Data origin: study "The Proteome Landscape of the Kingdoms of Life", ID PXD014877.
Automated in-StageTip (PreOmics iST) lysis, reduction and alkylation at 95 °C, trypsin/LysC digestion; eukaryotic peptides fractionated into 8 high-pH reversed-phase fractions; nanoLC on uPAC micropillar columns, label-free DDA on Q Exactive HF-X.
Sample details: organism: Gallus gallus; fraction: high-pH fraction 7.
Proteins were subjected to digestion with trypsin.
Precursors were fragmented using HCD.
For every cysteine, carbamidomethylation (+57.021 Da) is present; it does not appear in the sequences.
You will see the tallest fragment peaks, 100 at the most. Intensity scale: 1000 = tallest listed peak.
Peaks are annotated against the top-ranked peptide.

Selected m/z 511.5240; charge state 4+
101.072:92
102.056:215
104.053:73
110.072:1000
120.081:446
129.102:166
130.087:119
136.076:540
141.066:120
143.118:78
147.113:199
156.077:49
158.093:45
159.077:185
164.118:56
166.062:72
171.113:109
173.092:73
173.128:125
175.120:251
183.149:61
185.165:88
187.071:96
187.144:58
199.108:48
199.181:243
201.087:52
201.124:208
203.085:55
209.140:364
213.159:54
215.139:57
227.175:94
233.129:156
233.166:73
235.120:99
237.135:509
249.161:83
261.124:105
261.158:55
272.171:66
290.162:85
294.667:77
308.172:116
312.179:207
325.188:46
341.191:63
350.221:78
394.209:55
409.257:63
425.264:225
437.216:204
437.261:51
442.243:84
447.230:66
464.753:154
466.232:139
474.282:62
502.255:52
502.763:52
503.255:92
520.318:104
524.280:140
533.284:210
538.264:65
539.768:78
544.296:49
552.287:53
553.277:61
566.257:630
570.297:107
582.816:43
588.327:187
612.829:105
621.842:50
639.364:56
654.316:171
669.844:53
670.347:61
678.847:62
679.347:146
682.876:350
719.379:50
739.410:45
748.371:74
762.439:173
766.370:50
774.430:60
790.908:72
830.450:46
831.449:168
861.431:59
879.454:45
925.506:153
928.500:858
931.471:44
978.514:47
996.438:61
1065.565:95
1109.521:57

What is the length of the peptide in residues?
Its length is 18 residues.

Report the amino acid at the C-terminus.
Arginine, i.e. R.

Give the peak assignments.
102.056 [imm. E], 110.072 [imm. H], 136.076 [imm. Y], 143.118 [int. VA-CO], 158.093 [y1-NH3], 171.113 [int. VA], 173.092 [int. AE-CO], 173.128 [int. IS-CO], 175.120 [y1], 185.165 [int. LV-CO], 201.087 [int. AE], 201.124 [int. IS], 209.140 [a2], 213.159 [int. LV], 235.120 [int. HP], 237.135 [b2], 290.162 [b3-H2O], 294.667 [y4²⁺], 308.172 [b3], 312.179 [y2], 350.221 [int. LVH], 425.264 [y3], 437.216 [b4], 464.753 [y8²⁺], 524.280 [y9-H2O²⁺], 533.284 [y9²⁺], 538.264 [a5], 566.257 [b5], 582.816 [y10²⁺], 588.327 [y4], 639.364 [y11²⁺], 669.844 [b13-H2O²⁺], 670.347 [b13-H2O²⁺ 13C], 678.847 [b13²⁺], 679.347 [b6], 682.876 [y12²⁺], 719.379 [b14-H2O²⁺], 739.410 [y13²⁺], 748.371 [b7-H2O], 766.370 [b7], 774.430 [y6], 831.449 [y7], 879.454 [b8], 928.500 [y8], 978.514 [b9], 1065.565 [y9]

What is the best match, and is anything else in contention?
HVAEEISLVHPGSVYLHR
Match probability: 99%

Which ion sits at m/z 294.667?
m/z 294.667 represents y4²⁺, namely the last 4 residues (YLHR), charge 2+.

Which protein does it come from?
Thioredoxin domain containing 11 (TXNDC11, A0A8V0ZFW0, Gallus gallus), residues 274 to 291.

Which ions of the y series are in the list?
y1, y2, y3, y4, y6, y7, y8, y9, y10, y11, y12 and y13.